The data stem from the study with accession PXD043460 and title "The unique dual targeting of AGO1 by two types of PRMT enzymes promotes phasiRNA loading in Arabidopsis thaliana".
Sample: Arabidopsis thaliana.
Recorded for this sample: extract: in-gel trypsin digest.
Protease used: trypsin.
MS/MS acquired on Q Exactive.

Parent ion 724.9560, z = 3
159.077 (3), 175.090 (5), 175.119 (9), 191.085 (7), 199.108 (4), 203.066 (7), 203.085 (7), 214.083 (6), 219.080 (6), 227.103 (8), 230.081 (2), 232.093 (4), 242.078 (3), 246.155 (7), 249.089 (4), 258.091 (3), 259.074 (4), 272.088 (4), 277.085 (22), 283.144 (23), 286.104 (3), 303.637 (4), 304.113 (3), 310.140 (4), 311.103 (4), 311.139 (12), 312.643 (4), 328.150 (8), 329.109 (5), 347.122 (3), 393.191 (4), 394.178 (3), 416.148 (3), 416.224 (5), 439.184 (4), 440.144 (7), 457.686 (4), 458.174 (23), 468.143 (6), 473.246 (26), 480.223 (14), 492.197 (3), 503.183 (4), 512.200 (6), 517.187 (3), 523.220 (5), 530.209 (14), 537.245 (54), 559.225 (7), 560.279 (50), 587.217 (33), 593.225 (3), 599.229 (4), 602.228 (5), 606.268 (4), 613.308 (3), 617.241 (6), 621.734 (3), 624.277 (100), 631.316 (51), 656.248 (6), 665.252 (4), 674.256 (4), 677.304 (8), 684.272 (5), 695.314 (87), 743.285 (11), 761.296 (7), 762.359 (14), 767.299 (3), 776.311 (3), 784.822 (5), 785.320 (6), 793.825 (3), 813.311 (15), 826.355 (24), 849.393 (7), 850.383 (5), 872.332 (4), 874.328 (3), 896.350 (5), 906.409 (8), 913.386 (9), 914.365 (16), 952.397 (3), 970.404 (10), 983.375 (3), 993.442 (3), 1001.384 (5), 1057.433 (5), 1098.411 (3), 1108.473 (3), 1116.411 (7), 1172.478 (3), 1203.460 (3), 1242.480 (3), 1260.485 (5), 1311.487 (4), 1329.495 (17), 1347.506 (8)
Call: FYM[Oxidation]EPETSDSGSMASGSM[Oxidation]AR
How sure: 99%
Mods: oxidation on M3 and oxidation on M18; Molecular formula: C87H133N23O36S3; Theoretical neutral mass: 2171.8446 Da; Precursor error: +0.7 ppm; Intensity explained: 88%; Bond coverage: 18 of 19
Peaks accounted for: [(175.119, "y1"), (246.155, "y2"), (393.191, "y3"), (480.223, "y4"), (537.245, "y5"), (624.277, "y6"), (312.643, "y6(2+)"), (695.314, "y7"), (826.355, "y8"), (913.386, "y9"), (970.404, "y10"), (1057.433, "y11"), (1172.478, "y12"), (793.825, "y16(2+)"), (311.139, "b2"), (458.174, "b3"), (587.217, "b4"), (684.272, "b5"), (813.311, "b6"), (914.365, "b7"), (1001.384, "b8"), (1116.411, "b9"), (1203.460, "b10"), (1260.485, "b11"), (1347.506, "b12"), (416.224, "y4-CH4SO"), (473.246, "y5-CH4SO"), (560.279, "y6-CH4SO"), (606.268, "y6-H2O"), (303.637, "y6-H2O(2+)"), (631.316, "y7-CH4SO"), (677.304, "y7-H2O"), (762.359, "y8-CH4SO"), (849.393, "y9-CH4SO"), (906.409, "y10-CH4SO"), (952.397, "y10-H2O"), (993.442, "y11-CH4SO"), (1108.473, "y12-CH4SO"), (621.734, "y13-NH3(2+)"), (784.822, "y16-H2O(2+)"), (785.320, "y16-NH3(2+)"), (394.178, "b3-CH4SO"), (523.220, "b4-CH4SO"), (896.350, "b7-H2O"), (983.375, "b8-H2O"), (1098.411, "b9-H2O"), (1329.495, "b12-H2O"), (283.144, "a2"), (559.225, "a4"), (159.077, "int. AS"), (175.090, "int. MA-CO"), (191.085, "int. SM-CO"), (199.108, "int. EP-CO"), (203.066, "int. SD"), (203.085, "int. MA"), (214.083, "int. SGS-H2O"), (219.080, "int. SM"), (227.103, "int. EP"), (232.093, "int. SGS"), (249.089, "int. M[Oxidation]E-CO"), (259.074, "int. M[Oxidation]E-H2O"), (277.085, "int. M[Oxidation]E"), (286.104, "int. TSD-H2O"), (304.113, "int. TSD"), (310.140, "int. PET-H2O"), (311.103, "int. YM[Oxidation]"), (328.150, "int. PET"), (347.122, "int. SDSG"), (503.183, "int. M[Oxidation]EPE"), (530.209, "int. PETSD"), (617.241, "int. PETSDS")]